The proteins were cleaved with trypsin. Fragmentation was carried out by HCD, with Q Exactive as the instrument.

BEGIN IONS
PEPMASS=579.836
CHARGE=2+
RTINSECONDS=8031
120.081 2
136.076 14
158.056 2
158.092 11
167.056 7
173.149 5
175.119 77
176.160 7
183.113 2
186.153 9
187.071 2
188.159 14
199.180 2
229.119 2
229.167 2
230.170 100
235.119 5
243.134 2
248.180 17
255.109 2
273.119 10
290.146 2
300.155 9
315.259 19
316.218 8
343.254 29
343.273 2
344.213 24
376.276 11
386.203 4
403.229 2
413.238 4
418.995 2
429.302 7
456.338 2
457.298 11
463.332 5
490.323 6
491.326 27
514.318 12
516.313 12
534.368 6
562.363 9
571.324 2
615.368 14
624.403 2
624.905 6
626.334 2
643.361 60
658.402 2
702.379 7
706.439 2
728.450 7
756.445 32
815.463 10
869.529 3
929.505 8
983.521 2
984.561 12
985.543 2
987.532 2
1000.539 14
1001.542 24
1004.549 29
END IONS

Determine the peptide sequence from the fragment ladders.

With a charge of 2+, the precursor at m/z 579.836 amounts to 1157.657 Da as a neutral molecule.

y series, read from the C-terminus, starting from water plus a proton (19.018):
y1 175.119: +156.101 = R
y2 290.146: +115.027 = D
y3 403.229: +113.083 = L/I
y4 516.313: +113.084 = L/I
y? 702.379: +186.066 = a gap that could be W, or A + D, or E + G
y? 815.463: +113.084 = L/I
Delta mass, final y ion to intact peptide (MH+): 343.20 = N with the terminal +229.16

Start at 1.007 (a proton) and follow the b series from the N-terminus:
b1 344.213: +343.206 = N with the terminal +229.16
b2 457.298: +113.085 = L/I
b3 514.318: +57.020 = G
b4 643.361: +129.043 = E
b5 756.445: +113.084 = L/I
b6 869.529: +113.084 = L/I
b7 984.561: +115.032 = D
Interval from the last b ion to the full peptide (MH+ less H2O): 156.09 = R

Peptide: (tmt)-NLGELIDR | calculated mass: 1157.661 Da. These steps cannot tell L from I.

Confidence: near certain, 99%
Peak annotations:
- 158.092: y1-NH3
- 175.119: y1
- 187.071: internal-GE
- 229.119: internal-ID
- 230.170: tag ion
- 243.134: internal-EL
- 273.119: y2-NH3
- 290.146: y2
- 300.155: internal-LGE
- 316.218: a1
- 344.213: b1
- 386.203: y3-NH3
- 403.229: y3
- 413.238: internal-LGEL
- 429.302: a2
- 457.298: b2
- 514.318: b3
- 516.313: y4
- 571.324: parent-NH3²⁺
- 615.368: a4
- 626.334: b4-NH3
- 643.361: b4
- 702.379: y6
- 728.450: a5
- 756.445: b5
- 815.463: y7
- 869.529: b6
- 984.561: b7